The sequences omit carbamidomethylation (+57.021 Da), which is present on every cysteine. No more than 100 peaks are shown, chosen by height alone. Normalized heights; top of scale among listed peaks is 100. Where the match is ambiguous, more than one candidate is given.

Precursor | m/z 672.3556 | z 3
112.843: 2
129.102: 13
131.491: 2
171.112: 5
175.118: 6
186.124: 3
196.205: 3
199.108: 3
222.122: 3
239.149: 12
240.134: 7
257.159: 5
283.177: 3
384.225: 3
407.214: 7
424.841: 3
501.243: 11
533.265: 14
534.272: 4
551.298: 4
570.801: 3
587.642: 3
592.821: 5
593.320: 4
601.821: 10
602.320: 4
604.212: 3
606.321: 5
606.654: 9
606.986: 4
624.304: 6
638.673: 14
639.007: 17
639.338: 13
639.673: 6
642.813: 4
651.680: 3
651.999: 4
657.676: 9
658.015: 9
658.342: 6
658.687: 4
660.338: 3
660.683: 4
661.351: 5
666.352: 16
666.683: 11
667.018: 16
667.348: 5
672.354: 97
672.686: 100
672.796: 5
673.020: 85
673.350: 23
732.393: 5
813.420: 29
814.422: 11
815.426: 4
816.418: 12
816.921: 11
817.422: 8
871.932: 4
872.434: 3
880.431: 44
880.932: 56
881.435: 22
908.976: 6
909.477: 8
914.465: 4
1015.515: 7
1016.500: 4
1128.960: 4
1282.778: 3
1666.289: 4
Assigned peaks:
ion	m/z
a2	171.112
y1	175.118
b2	199.108
int(PGK)	283.177
b4	384.225
y8++	407.214
y5	501.243
b11++	551.298
b12-H2O++	592.821
b12-H2O++ 13C	593.320
b12++	601.821
b12++ 13C	602.320
y18+++	606.321
y18+++ 13C	606.654
y18+++ 13C2	606.986
y19+++	638.673
y19+++ 13C	639.007
y19+++ 13C2	639.338
y19+++ 13C3	639.673
precursor-H2O+++	666.352
precursor-H2O+++ 13C	666.683
precursor-H2O+++ 13C2	667.018
precursor-H2O+++ 13C3	667.348
precursor+++	672.354
precursor+++ 13C	672.686
precursor+++ 13C2	673.020
precursor+++ 13C3	673.350
y8	813.420
y8 13C	814.422
y8 13C2	815.426
y16++	816.418
y16++ 13C	816.921
y16++ 13C2	817.422
y18++	908.976
y18++ 13C	909.477
y9	914.465
y10	1015.515
Peptide call: TPGKSSSKVQTTPSKPGGDR, probability 90%
PTMs: none | Precursor error: +0.3 ppm | Intensity explained: 67% | Cleavages seen: 8 of 19 | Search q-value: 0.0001 | Protein: Cell division cycle protein 20 homolog (CDC20, Q12834) | Organism: Homo sapiens | Order taken from the database: G3-K4, S5-Q10, P13-K15, P16-D19

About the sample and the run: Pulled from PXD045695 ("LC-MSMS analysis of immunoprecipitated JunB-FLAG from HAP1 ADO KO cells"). Biological source: Homo sapiens. The study asks whether N-terminal cysteine proteins are acetylated by NatA or oxidised by the oxygen-sensing enzyme ADO. Here, FLAG-tagged JunB was immunoprecipitated from ADO knockout HAP1 cells treated with control siRNA or siRNA against NAA10 or NAA20, with two biological replicates each. The JunB N-terminal acetylation status was then determined by LC-MS/MS. Flag-Trap immunoprecipitation of JUNB-FLAG, on-bead reduction (DTT), alkylation (chloroacetamide), overnight Arg-C digestion, C18 desalting; nanoLC (Ultimate 3000, EASY-spray) coupled to Orbitrap Eclipse, label-free DDA. Recorded for this sample: strain: HAP1; material: cells; genotype: ADO knockout, transfected with JUNB-FLAG plasmid; health: chronic myelogenous leukemia derived cell line; treatment: non-targeting control siRNA; dose: 25 nM siRNA; medium: IMDM; extract: JUNB-FLAG immunoprecipitation (Flag-Trap), Arg-C digest. Instrument and fragmentation method: Orbitrap Eclipse, HCD.